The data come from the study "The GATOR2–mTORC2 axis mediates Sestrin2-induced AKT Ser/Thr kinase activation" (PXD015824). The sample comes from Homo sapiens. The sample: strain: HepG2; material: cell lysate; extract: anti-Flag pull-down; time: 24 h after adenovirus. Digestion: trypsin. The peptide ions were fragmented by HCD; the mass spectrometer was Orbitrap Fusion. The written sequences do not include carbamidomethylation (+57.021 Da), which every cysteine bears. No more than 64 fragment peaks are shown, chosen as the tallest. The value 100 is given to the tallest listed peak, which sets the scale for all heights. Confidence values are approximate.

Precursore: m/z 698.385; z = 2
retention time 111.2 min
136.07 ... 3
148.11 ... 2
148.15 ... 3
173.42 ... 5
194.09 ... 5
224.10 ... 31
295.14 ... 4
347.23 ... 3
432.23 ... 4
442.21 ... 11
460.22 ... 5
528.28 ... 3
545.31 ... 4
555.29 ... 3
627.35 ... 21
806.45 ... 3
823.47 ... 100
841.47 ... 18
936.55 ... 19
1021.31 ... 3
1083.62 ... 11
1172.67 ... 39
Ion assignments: 224.10 b3-18; 295.14 b4-18; 432.23 a5; 442.21 b5-18; 460.22 b5; 555.29 b6-18; 627.35 y5; 823.47 y7; 936.55 y8; 1083.62 y9
Possible peptides:
1) GPSAFIPVE[Dehydrated]EVLR: 0.20
2) GPSAFIPVEE[Dehydrated]VLR: 0.20
Observed mass: 1394.755 Da